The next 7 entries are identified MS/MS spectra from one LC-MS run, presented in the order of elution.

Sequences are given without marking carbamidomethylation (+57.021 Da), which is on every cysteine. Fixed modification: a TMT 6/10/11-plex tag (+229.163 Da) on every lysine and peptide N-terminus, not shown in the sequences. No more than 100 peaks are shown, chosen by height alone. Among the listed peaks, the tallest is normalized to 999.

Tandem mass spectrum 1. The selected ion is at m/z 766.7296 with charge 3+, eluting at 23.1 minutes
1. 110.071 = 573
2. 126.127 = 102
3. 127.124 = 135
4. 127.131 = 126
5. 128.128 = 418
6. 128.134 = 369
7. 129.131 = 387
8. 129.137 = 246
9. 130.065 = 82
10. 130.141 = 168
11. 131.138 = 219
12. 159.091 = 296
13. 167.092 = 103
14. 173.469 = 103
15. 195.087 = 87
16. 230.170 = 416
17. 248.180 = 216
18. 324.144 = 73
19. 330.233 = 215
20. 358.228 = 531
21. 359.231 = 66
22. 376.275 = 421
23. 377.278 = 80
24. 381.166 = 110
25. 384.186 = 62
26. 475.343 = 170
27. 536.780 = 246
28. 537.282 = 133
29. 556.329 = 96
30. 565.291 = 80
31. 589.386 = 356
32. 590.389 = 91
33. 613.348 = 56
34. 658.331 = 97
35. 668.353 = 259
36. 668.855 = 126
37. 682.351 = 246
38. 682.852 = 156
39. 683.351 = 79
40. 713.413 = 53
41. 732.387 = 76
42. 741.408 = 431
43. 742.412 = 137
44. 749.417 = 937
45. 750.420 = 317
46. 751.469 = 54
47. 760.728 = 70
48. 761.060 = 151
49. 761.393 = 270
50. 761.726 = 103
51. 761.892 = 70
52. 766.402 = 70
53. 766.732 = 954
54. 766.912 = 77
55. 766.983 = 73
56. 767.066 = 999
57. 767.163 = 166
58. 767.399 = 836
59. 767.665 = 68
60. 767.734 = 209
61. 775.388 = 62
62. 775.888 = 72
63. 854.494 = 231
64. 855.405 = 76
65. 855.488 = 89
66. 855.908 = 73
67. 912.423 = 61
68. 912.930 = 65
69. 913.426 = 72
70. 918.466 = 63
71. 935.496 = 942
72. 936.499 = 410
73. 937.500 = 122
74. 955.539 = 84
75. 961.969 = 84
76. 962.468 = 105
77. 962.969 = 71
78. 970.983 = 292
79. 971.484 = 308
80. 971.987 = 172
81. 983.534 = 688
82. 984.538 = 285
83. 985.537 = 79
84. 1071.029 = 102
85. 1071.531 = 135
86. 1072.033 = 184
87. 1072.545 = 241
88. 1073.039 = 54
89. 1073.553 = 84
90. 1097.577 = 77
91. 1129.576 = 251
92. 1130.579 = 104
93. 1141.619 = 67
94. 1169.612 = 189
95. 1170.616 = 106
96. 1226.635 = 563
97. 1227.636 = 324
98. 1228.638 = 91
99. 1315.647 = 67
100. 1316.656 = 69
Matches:
1. QPTGQLEWGHWCNVK	99%
Molecular formula: C98[13C]8H158N26[15N]2O27S | Share of listed intensity explained: 89%
Identified fragments: 110.071 -> H immonium, 126.127 -> reporter ion, 127.124 -> reporter ion, 127.131 -> reporter ion, 128.128 -> reporter ion, 128.134 -> reporter ion, 129.131 -> reporter ion, 129.137 -> reporter ion, 130.141 -> reporter ion, 131.138 -> reporter ion, 159.091 -> W immonium, 167.092 -> internal GH-CO, 195.087 -> internal GH, 230.170 -> whole tag, 324.144 -> internal HW, 330.233 -> a1, 358.228 -> b1, 359.231 -> b1 isotope, 376.275 -> y1, 377.278 -> y1 isotope, 381.166 -> internal WGH, 384.186 -> internal PTGQ, 475.343 -> y2, 536.780 -> y6^2, 537.282 -> y6^2 isotope, 556.329 -> b3, 565.291 -> y7^2, 589.386 -> y3, 590.389 -> y3 isotope, 613.348 -> b4, 658.331 -> y8^2, 682.351 -> b10^2, 682.852 -> b10^2 isotope, 683.351 -> b10^2 2nd isotope, 713.413 -> a5, 732.387 -> y4-NH3, 741.408 -> b5, 742.412 -> b5 isotope, 749.417 -> y4, 750.420 -> y4 isotope, 760.728 -> prec-H2O^3, 761.060 -> prec-NH3^3, 761.393 -> prec-NH3^3 isotope, 761.726 -> prec-NH3^3 2nd isotope, 766.732 -> prec^3, 767.066 -> prec^3 isotope, 767.399 -> prec^3 2nd isotope, 767.734 -> prec^3 3rd isotope, 775.388 -> b11^2, 775.888 -> b11^2 isotope, 854.494 -> b6, 855.405 -> b12^2, 855.908 -> b12^2 isotope, 912.423 -> b13^2, 912.930 -> b13^2 isotope, 913.426 -> b13^2 2nd isotope, 918.466 -> y5-NH3, 935.496 -> y5, 936.499 -> y5 isotope, 937.500 -> y5 2nd isotope, 955.539 -> a7, 961.969 -> b14^2, 962.468 -> b14^2 isotope, 962.969 -> b14^2 2nd isotope, 970.983 -> y14^2, 971.484 -> y14^2 isotope, 971.987 -> y14^2 2nd isotope, 983.534 -> b7, 984.538 -> b7 isotope, 985.537 -> b7 2nd isotope, 1129.576 -> y7, 1130.579 -> y7 isotope, 1141.619 -> a8, 1169.612 -> b8, 1170.616 -> b8 isotope, 1226.635 -> b9, 1227.636 -> b9 isotope, 1228.638 -> b9 2nd isotope, 1315.647 -> y8, 1316.656 -> y8 isotope

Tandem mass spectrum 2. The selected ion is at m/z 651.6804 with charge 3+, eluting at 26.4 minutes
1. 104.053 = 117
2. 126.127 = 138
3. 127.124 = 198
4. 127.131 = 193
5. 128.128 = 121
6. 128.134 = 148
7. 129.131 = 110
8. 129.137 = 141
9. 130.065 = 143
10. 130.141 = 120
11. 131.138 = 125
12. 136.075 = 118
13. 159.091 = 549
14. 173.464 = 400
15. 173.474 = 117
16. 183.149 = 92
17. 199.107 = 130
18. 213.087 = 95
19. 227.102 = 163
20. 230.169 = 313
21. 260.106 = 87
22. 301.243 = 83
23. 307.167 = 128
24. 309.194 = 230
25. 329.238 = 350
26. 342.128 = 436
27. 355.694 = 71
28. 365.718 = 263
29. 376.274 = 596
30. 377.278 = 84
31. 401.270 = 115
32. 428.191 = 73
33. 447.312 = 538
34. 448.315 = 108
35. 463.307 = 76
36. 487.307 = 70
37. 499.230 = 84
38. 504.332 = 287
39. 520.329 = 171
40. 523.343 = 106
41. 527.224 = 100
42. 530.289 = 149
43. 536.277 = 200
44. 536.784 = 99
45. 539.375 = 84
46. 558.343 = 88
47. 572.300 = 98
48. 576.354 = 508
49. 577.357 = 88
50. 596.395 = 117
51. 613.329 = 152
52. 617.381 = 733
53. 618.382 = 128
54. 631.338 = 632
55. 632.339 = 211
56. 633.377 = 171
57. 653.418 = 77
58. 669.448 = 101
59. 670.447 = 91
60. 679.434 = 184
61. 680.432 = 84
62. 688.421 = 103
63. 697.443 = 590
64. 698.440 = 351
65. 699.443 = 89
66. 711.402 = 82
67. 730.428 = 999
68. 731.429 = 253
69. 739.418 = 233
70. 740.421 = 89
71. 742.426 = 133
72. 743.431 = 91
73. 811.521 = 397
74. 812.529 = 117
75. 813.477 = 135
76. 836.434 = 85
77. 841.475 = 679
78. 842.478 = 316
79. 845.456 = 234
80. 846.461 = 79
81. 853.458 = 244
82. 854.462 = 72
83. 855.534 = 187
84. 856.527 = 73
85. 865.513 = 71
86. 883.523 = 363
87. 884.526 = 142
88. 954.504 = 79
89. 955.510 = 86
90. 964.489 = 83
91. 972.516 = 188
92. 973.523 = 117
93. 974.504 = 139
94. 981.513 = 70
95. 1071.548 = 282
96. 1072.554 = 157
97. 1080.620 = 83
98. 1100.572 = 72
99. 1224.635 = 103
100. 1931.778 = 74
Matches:
1. NWTPIMQNYEAK	99%
Molecular formula: C83[13C]8H139N19[15N]2O24S | Share of listed intensity explained: 42%
Identified fragments: 104.053 -> M immonium, 126.127 -> reporter ion, 127.124 -> reporter ion, 127.131 -> reporter ion, 128.128 -> reporter ion, 128.134 -> reporter ion, 129.131 -> reporter ion, 129.137 -> reporter ion, 130.141 -> reporter ion, 131.138 -> reporter ion, 136.075 -> Y immonium, 159.091 -> W immonium, 230.169 -> whole tag, 376.274 -> y1, 377.278 -> y1 isotope, 447.312 -> y2, 448.315 -> y2 isotope, 530.289 -> b2, 558.343 -> y3-H2O, 576.354 -> y3, 577.357 -> y3 isotope, 613.329 -> y8^2, 631.338 -> b3, 632.339 -> b3 isotope, 739.418 -> y4, 740.421 -> y4 isotope, 813.477 -> a5, 836.434 -> y5-NH3, 841.475 -> b5, 842.478 -> b5 isotope, 853.458 -> y5, 854.462 -> y5 isotope, 954.504 -> b6-H2O, 955.510 -> b6-H2O isotope, 964.489 -> y6-NH3, 972.516 -> b6, 973.523 -> b6 isotope, 981.513 -> y6, 1100.572 -> b7
Probable co-eluting peptide: VPLGTWPEDPEQK [z=3] - 504.332 -> y2, 539.375 -> b3, 596.395 -> b4, 633.377 -> y3, 697.443 -> b5, 730.428 -> y4, 845.456 -> y5, 883.523 -> b6, 1071.548 -> y7, 1224.635 -> b9

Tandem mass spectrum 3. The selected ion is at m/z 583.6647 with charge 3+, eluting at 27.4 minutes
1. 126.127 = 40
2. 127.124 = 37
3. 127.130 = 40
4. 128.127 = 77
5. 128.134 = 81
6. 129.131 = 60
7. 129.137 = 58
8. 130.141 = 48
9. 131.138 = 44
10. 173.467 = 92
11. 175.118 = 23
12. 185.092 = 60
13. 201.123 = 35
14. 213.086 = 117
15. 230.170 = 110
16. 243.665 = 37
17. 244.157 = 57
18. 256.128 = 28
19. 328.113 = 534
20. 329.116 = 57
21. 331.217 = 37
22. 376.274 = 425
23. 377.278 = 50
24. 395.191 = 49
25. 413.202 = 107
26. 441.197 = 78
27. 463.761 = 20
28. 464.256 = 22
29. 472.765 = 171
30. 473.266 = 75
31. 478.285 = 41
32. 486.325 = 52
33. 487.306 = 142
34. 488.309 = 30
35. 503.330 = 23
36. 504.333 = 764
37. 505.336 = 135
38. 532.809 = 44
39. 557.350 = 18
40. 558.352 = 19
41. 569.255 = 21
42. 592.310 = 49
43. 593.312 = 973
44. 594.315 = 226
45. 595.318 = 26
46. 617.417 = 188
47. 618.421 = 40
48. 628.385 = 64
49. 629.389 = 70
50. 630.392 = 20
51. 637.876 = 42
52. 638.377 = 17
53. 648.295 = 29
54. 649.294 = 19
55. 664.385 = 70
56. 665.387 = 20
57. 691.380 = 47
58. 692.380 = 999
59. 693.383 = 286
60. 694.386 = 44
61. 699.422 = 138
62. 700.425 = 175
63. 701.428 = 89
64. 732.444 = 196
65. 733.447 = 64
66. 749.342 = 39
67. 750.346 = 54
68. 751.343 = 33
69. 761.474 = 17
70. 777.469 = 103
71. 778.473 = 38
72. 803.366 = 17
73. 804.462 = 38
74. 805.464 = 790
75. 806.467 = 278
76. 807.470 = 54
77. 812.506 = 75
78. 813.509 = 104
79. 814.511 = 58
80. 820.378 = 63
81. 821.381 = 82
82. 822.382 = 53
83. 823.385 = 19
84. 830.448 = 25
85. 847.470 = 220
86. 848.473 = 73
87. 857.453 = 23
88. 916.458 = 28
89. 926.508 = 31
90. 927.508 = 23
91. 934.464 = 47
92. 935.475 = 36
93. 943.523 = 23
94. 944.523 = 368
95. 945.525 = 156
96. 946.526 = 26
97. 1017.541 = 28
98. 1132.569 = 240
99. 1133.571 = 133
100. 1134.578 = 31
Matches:
1. TFDVLPDDIQK	99%
Molecular formula: C74[13C]8H131N15[15N]2O24 | Share of listed intensity explained: 82%
Identified fragments: 126.127 -> reporter ion, 127.124 -> reporter ion, 127.130 -> reporter ion, 128.127 -> reporter ion, 128.134 -> reporter ion, 129.131 -> reporter ion, 129.137 -> reporter ion, 130.141 -> reporter ion, 131.138 -> reporter ion, 185.092 -> internal PD-CO, 213.086 -> internal PD, 230.170 -> whole tag, 244.157 -> y2-NH3^2, 328.113 -> internal PDD, 329.116 -> internal PDD isotope, 331.217 -> b1, 376.274 -> y1, 377.278 -> y1 isotope, 441.197 -> internal LPDD, 463.761 -> y6-H2O^2, 464.256 -> y6-NH3^2, 472.765 -> y6^2, 473.266 -> y6^2 isotope, 478.285 -> b2, 486.325 -> y2-H2O, 487.306 -> y2-NH3, 488.309 -> y2-NH3 isotope, 504.333 -> y2, 505.336 -> y2 isotope, 569.255 -> internal PDDIQ, 593.312 -> b3, 594.315 -> b3 isotope, 595.318 -> b3 2nd isotope, 617.417 -> y3, 618.421 -> y3 isotope, 664.385 -> a4, 665.387 -> a4 isotope, 692.380 -> b4, 693.383 -> b4 isotope, 694.386 -> b4 2nd isotope, 732.444 -> y4, 733.447 -> y4 isotope, 777.469 -> a5, 778.473 -> a5 isotope, 805.464 -> b5, 806.467 -> b5 isotope, 807.470 -> b5 2nd isotope, 830.448 -> y5-NH3, 847.470 -> y5, 848.473 -> y5 isotope, 926.508 -> y6-H2O, 927.508 -> y6-H2O isotope, 944.523 -> y6, 945.525 -> y6 isotope, 946.526 -> y6 2nd isotope, 1017.541 -> b7, 1132.569 -> b8, 1133.571 -> b8 isotope, 1134.578 -> b8 2nd isotope
Probable co-eluting peptide: VVEAAILATSQEER [z=3] - 175.118 -> y1, 557.350 -> b3, 628.385 -> b4, 648.295 -> y5, 699.422 -> b5, 749.342 -> y6, 812.506 -> b6, 820.378 -> y7

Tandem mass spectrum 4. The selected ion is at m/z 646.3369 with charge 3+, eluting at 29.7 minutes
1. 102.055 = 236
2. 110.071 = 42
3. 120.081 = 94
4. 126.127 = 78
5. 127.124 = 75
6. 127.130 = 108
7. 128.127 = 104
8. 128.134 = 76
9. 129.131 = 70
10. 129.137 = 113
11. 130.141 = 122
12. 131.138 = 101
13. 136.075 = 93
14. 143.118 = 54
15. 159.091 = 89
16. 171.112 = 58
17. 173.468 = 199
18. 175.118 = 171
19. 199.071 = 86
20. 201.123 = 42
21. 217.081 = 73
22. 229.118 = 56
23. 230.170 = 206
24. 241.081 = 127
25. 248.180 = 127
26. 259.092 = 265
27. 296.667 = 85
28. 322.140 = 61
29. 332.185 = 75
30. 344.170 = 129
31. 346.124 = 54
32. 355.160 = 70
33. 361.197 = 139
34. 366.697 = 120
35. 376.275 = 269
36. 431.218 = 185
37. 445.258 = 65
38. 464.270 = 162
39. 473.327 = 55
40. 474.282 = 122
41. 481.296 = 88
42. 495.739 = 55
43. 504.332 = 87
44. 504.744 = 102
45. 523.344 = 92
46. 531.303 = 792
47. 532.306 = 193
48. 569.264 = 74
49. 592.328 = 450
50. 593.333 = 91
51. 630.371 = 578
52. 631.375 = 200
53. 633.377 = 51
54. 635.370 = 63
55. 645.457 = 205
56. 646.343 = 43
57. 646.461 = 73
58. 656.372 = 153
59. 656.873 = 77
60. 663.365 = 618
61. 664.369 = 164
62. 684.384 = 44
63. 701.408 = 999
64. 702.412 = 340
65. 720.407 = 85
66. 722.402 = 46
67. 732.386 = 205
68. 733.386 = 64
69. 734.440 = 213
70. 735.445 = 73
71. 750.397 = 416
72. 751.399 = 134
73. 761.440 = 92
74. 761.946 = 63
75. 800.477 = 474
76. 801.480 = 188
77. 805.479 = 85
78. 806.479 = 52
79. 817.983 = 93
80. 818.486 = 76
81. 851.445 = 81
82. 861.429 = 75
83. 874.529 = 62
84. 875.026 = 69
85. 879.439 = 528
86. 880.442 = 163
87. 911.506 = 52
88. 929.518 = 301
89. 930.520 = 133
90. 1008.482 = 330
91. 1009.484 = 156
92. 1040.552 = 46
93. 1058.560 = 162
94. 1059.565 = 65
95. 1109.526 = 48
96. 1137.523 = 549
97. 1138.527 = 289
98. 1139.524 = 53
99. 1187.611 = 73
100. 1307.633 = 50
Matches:
1. SFQASEEEVAVGIWR	99%
Molecular formula: C84[13C]4H134N21[15N]O27 | Share of listed intensity explained: 78%
Identified fragments: 102.055 -> E immonium, 120.081 -> F immonium, 126.127 -> reporter ion, 127.124 -> reporter ion, 127.130 -> reporter ion, 128.127 -> reporter ion, 128.134 -> reporter ion, 129.131 -> reporter ion, 129.137 -> reporter ion, 130.141 -> reporter ion, 131.138 -> reporter ion, 143.118 -> internal VA-CO, 159.091 -> W immonium, 171.112 -> internal VA, 175.118 -> y1, 199.071 -> internal SE-H2O, 201.123 -> internal EV-CO, 217.081 -> internal SE, 229.118 -> internal EV, 230.170 -> whole tag, 241.081 -> internal EE-H2O, 259.092 -> internal EE, 344.170 -> y2-NH3, 346.124 -> internal SEE, 361.197 -> y2, 464.270 -> b2, 474.282 -> y3, 531.303 -> y4, 532.306 -> y4 isotope, 592.328 -> b3, 593.333 -> b3 isotope, 630.371 -> y5, 631.375 -> y5 isotope, 635.370 -> a4, 663.365 -> b4, 664.369 -> b4 isotope, 684.384 -> y6-NH3, 701.408 -> y6, 702.412 -> y6 isotope, 722.402 -> a5, 732.386 -> b5-H2O, 733.386 -> b5-H2O isotope, 750.397 -> b5, 751.399 -> b5 isotope, 800.477 -> y7, 801.480 -> y7 isotope, 851.445 -> a6, 861.429 -> b6-H2O, 879.439 -> b6, 880.442 -> b6 isotope, 911.506 -> y8-H2O, 929.518 -> y8, 930.520 -> y8 isotope, 1008.482 -> b7, 1009.484 -> b7 isotope, 1040.552 -> y9-H2O, 1058.560 -> y9, 1059.565 -> y9 isotope, 1109.526 -> a8, 1137.523 -> b8, 1138.527 -> b8 isotope, 1139.524 -> b8 2nd isotope, 1187.611 -> y10, 1307.633 -> b10

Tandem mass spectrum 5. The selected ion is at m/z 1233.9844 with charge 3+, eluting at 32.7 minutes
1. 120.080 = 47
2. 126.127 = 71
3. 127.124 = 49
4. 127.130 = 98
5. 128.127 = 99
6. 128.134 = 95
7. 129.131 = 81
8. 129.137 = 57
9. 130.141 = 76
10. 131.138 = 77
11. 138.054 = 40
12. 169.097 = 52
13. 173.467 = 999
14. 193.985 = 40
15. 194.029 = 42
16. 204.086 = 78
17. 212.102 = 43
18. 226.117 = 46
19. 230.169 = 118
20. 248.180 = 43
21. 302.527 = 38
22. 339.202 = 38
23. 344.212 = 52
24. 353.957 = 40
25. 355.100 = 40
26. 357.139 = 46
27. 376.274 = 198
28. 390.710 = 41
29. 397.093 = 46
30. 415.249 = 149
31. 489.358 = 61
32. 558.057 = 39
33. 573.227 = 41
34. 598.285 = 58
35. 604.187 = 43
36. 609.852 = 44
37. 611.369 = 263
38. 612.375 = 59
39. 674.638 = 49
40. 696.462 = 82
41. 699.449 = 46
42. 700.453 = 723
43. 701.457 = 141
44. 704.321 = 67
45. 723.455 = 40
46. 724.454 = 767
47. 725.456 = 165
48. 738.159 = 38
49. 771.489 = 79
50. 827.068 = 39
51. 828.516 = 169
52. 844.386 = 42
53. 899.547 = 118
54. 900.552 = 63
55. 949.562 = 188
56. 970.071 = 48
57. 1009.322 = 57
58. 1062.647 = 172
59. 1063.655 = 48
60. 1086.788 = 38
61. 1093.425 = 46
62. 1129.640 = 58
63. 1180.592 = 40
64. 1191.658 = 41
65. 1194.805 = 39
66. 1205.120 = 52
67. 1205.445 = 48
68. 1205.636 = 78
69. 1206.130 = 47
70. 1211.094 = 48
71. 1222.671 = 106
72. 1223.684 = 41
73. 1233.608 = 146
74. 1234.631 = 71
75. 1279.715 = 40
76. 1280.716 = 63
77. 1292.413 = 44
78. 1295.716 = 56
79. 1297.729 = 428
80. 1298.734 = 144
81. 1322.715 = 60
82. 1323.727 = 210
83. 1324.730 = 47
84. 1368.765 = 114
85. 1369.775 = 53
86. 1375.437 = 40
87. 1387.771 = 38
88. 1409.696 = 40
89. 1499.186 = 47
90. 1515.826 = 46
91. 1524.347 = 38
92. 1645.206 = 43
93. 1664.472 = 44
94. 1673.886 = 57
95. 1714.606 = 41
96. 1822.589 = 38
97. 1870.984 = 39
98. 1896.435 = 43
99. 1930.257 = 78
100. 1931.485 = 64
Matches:
1. NAPVLPQICTPSDGSFIGTFAPATEAGAPNIK	99%
Molecular formula: C160[13C]8H265N39[15N]2O50S | Share of listed intensity explained: 63%
Identified fragments: 120.080 -> F immonium, 126.127 -> reporter ion, 127.124 -> reporter ion, 127.130 -> reporter ion, 128.127 -> reporter ion, 128.134 -> reporter ion, 129.131 -> reporter ion, 129.137 -> reporter ion, 130.141 -> reporter ion, 131.138 -> reporter ion, 169.097 -> internal AP, 212.102 -> internal PN, 226.117 -> internal PQ, 230.169 -> whole tag, 339.202 -> internal LPQ, 344.212 -> b1, 357.139 -> internal PSDG, 376.274 -> y1, 415.249 -> b2, 489.358 -> y2, 611.369 -> b4, 612.375 -> b4 isotope, 696.462 -> a5, 700.453 -> y4, 701.457 -> y4 isotope, 724.454 -> b5, 725.456 -> b5 isotope, 771.489 -> y5, 828.516 -> y6, 899.547 -> y7, 900.552 -> y7 isotope, 949.562 -> b7, 1062.647 -> b8, 1063.655 -> b8 isotope, 1129.640 -> y9, 1180.592 -> y22-NH3^2, 1222.671 -> b9, 1223.684 -> b9 isotope, 1279.715 -> y11-H2O, 1297.729 -> y11, 1298.734 -> y11 isotope, 1323.727 -> b10, 1324.730 -> b10 isotope, 1368.765 -> y12, 1369.775 -> y12 isotope, 1515.826 -> y13, 1673.886 -> y15

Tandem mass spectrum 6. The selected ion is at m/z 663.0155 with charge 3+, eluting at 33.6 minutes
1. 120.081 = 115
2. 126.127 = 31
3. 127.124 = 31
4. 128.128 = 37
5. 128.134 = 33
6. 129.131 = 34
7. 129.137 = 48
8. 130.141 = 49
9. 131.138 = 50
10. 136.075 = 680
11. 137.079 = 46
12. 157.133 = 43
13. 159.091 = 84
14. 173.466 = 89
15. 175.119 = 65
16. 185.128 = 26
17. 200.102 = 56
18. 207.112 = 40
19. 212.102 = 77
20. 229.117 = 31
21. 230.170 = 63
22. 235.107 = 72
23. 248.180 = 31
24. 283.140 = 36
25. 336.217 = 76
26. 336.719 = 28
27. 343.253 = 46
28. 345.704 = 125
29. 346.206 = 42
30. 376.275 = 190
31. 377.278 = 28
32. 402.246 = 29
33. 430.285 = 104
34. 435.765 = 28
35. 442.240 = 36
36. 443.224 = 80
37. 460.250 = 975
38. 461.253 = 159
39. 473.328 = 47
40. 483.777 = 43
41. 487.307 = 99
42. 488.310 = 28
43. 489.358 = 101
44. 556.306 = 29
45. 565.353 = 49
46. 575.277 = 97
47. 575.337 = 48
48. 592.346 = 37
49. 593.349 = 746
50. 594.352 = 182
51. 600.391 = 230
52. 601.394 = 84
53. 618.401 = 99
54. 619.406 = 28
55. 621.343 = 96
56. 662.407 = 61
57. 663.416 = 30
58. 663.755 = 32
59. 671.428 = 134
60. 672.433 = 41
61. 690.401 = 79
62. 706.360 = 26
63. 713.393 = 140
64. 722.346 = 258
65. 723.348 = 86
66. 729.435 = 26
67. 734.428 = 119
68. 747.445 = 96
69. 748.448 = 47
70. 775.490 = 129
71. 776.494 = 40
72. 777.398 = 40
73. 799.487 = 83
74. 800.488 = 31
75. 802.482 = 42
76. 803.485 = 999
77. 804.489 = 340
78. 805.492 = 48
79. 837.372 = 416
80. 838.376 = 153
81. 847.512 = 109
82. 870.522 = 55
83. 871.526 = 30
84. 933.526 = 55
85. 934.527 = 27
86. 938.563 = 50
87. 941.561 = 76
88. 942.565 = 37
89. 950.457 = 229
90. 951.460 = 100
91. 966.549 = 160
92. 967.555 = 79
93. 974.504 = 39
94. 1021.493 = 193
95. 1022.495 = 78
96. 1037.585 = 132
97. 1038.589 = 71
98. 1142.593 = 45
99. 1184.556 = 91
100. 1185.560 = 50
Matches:
1. LSYPLYALDFDPTSR	99%
Molecular formula: C90[13C]4H140N19[15N]O27 | Share of listed intensity explained: 71%
Identified fragments: 120.081 -> F immonium, 126.127 -> reporter ion, 127.124 -> reporter ion, 128.128 -> reporter ion, 128.134 -> reporter ion, 129.131 -> reporter ion, 129.137 -> reporter ion, 130.141 -> reporter ion, 131.138 -> reporter ion, 136.075 -> Y immonium, 137.079 -> Y immonium isotope, 157.133 -> internal AL-CO, 175.119 -> y1, 185.128 -> internal AL, 207.112 -> internal YA-CO, 229.117 -> internal LD, 230.170 -> whole tag, 235.107 -> internal YA, 343.253 -> b1, 430.285 -> b2, 442.240 -> y4-H2O, 443.224 -> y4-NH3, 460.250 -> y4, 461.253 -> y4 isotope, 565.353 -> a3, 575.277 -> y5, 575.337 -> b3-H2O, 593.349 -> b3, 594.352 -> b3 isotope, 662.407 -> a4, 663.416 -> a4 isotope, 690.401 -> b4, 722.346 -> y6, 723.348 -> y6 isotope, 775.490 -> a5, 776.494 -> a5 isotope, 803.485 -> b5, 804.489 -> b5 isotope, 805.492 -> b5 2nd isotope, 837.372 -> y7, 838.376 -> y7 isotope, 950.457 -> y8, 951.460 -> y8 isotope, 966.549 -> b6, 967.555 -> b6 isotope, 1021.493 -> y9, 1022.495 -> y9 isotope, 1037.585 -> b7, 1038.589 -> b7 isotope, 1184.556 -> y10, 1185.560 -> y10 isotope
Probable co-eluting peptide: SGILAQAAPNIGPM[Oxidation]FWEEIK [z=4] - 376.275 -> y1, 487.307 -> b3, 489.358 -> y2, 600.391 -> b4, 618.401 -> y3, 671.428 -> b5, 747.445 -> y4, 799.487 -> b6, 870.522 -> b7, 933.526 -> y5, 941.561 -> b8

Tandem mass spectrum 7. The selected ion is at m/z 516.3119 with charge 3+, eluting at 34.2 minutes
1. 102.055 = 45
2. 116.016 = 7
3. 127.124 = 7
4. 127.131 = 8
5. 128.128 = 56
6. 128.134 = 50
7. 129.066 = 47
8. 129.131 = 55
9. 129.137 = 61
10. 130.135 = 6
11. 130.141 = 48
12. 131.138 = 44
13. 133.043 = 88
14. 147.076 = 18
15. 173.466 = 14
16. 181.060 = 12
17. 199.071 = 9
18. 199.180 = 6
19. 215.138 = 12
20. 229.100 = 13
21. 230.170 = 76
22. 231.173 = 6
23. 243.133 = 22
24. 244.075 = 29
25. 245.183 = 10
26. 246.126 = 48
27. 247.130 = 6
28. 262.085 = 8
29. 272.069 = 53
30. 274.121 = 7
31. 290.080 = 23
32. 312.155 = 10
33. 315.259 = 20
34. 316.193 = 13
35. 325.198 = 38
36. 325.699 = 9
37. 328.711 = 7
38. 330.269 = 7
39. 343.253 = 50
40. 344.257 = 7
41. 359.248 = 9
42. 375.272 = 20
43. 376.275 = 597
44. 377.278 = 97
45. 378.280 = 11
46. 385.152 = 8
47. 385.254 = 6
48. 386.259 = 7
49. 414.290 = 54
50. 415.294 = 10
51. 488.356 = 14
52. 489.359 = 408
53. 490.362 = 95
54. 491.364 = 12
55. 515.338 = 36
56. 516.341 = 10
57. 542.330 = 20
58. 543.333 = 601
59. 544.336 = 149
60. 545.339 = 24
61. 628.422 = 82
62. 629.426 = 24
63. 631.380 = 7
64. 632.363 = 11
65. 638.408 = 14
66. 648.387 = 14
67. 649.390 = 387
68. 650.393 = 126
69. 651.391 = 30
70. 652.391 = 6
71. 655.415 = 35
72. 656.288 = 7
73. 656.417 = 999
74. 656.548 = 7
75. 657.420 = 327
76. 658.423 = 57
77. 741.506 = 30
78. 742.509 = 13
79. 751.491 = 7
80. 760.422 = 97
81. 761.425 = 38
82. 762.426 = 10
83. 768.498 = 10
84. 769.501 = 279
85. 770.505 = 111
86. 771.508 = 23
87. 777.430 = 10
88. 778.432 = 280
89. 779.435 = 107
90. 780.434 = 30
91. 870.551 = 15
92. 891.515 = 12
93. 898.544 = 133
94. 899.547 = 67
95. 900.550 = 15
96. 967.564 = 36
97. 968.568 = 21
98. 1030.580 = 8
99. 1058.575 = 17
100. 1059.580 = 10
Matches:
1. IAELIECLK	99%
Molecular formula: C64[13C]8H125N13[15N]2O19S | Share of listed intensity explained: 93%
Identified fragments: 102.055 -> E immonium, 127.124 -> reporter ion, 127.131 -> reporter ion, 128.128 -> reporter ion, 128.134 -> reporter ion, 129.131 -> reporter ion, 129.137 -> reporter ion, 130.135 -> reporter ion, 130.141 -> reporter ion, 131.138 -> reporter ion, 133.043 -> C(cam) immonium, 215.138 -> internal EL-CO, 230.170 -> whole tag, 231.173 -> whole tag isotope, 243.133 -> internal EL, 245.183 -> y2^2, 246.126 -> internal CL-CO, 247.130 -> internal CL-CO isotope, 262.085 -> internal EC-CO, 272.069 -> internal EC-H2O, 274.121 -> internal CL, 290.080 -> internal EC, 315.259 -> a1, 325.198 -> y3^2, 325.699 -> y3^2 isotope, 343.253 -> b1, 344.257 -> b1 isotope, 359.248 -> y1-NH3, 376.275 -> y1, 377.278 -> y1 isotope, 378.280 -> y1 2nd isotope, 414.290 -> b2, 415.294 -> b2 isotope, 489.359 -> y2, 490.362 -> y2 isotope, 491.364 -> y2 2nd isotope, 543.333 -> b3, 544.336 -> b3 isotope, 545.339 -> b3 2nd isotope, 628.422 -> a4, 629.426 -> a4 isotope, 631.380 -> y3-H2O, 632.363 -> y3-NH3, 638.408 -> b4-H2O, 649.390 -> y3, 650.393 -> y3 isotope, 651.391 -> y3 2nd isotope, 652.391 -> y3 3rd isotope, 656.417 -> b4, 657.420 -> b4 isotope, 658.423 -> b4 2nd isotope, 741.506 -> a5, 742.509 -> a5 isotope, 751.491 -> b5-H2O, 760.422 -> y4-H2O, 761.425 -> y4-H2O isotope, 762.426 -> y4-H2O 2nd isotope, 769.501 -> b5, 770.505 -> b5 isotope, 771.508 -> b5 2nd isotope, 778.432 -> y4, 779.435 -> y4 isotope, 780.434 -> y4 2nd isotope, 870.551 -> a6, 891.515 -> y5, 898.544 -> b6, 899.547 -> b6 isotope, 900.550 -> b6 2nd isotope, 1030.580 -> a7, 1058.575 -> b7, 1059.580 -> b7 isotope

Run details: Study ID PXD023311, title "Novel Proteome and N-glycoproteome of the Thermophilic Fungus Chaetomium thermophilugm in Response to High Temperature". Species sampled: Thermochaetoides thermophila. Experimental condition: strain: CGMCC 3.17990; material: mycelium; medium: CCM medium; time: 3 days growth; temperature: 30, 50 and 55 °C mixed in one TMT set; fraction: 13. Protein cleavage by trypsin. MS instrument: Q Exactive Plus | fragmentation: HCD.